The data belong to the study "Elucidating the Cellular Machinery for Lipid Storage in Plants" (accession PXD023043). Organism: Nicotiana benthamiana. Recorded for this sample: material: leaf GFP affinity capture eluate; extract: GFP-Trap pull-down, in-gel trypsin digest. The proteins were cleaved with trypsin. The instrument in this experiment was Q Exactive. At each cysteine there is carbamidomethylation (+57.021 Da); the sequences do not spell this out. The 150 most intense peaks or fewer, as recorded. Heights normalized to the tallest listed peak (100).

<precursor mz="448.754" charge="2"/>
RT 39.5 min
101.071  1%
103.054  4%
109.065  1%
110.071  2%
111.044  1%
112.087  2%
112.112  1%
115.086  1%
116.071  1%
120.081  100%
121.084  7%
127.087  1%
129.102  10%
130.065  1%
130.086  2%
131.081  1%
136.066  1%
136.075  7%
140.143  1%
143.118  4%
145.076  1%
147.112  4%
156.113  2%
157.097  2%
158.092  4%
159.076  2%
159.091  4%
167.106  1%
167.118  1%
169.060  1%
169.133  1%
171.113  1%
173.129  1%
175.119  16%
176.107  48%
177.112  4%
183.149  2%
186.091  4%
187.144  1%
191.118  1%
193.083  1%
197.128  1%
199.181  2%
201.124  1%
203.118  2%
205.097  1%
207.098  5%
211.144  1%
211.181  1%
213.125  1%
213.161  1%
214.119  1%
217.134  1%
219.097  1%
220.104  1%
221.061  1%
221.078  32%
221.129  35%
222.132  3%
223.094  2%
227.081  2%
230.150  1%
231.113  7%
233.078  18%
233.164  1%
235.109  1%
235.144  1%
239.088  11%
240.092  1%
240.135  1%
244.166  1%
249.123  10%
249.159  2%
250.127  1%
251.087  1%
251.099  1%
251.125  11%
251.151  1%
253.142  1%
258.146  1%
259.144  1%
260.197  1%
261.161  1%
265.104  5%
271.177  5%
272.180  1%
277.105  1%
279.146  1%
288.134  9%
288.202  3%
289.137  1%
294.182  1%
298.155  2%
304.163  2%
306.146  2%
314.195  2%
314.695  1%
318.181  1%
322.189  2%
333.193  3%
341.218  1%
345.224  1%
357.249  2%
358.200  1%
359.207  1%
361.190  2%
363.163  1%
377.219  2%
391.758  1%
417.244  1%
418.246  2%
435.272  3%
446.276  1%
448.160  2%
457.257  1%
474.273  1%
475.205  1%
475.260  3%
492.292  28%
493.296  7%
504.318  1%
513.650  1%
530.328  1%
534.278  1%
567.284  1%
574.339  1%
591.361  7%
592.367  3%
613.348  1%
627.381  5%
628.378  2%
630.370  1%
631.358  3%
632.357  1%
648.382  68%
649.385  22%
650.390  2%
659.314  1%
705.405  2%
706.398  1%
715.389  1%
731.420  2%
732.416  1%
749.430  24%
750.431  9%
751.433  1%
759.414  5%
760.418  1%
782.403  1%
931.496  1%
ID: FTGVGFLR
Conf.: 99%
Lower-ranked matches: none
PTMs: none
Formula: C43H65N11O10
Theoretical neutral mass: 895.4916 Da
Share of listed intensity explained: 61%
Measured neutral mass: 895.493 Da
Stretches of unproven order: none
Matched peaks: [(175.119, "y1"), (288.202, "y2"), (435.272, "y3"), (492.292, "y4"), (591.361, "y5"), (648.382, "y6"), (749.430, "y7"), (249.123, "b2"), (306.146, "b3"), (158.092, "y1-NH3"), (271.177, "y2-NH3"), (418.246, "y3-NH3"), (574.339, "y5-NH3"), (631.358, "y6-NH3"), (731.420, "y7-H2O"), (231.113, "b2-H2O"), (288.134, "b3-H2O"), (221.129, "a2"), (129.102, "internal GV-CO"), (131.081, "internal TG-CO"), (157.097, "internal GV"), (159.076, "internal TG"), (205.097, "internal GF"), (214.119, "internal GVG"), (233.164, "internal FL-CO"), (240.135, "internal TGV-H2O"), (258.146, "internal TGV"), (261.161, "internal FL"), (304.163, "internal VGF"), (318.181, "internal GFL"), (112.087, "immonium R-NH3"), (120.081, "immonium F"), (121.084, "immonium F M+1"), (222.132, "a2 M+1"), (250.127, "b2 M+1"), (272.180, "y2-NH3 M+1"), (289.137, "b3-H2O M+1"), (493.296, "y4 M+1"), (592.367, "y5 M+1"), (632.357, "y6-NH3 M+1"), (649.385, "y6 M+1"), (650.390, "y6 M+2"), (750.431, "y7 M+1"), (751.433, "y7 M+2")]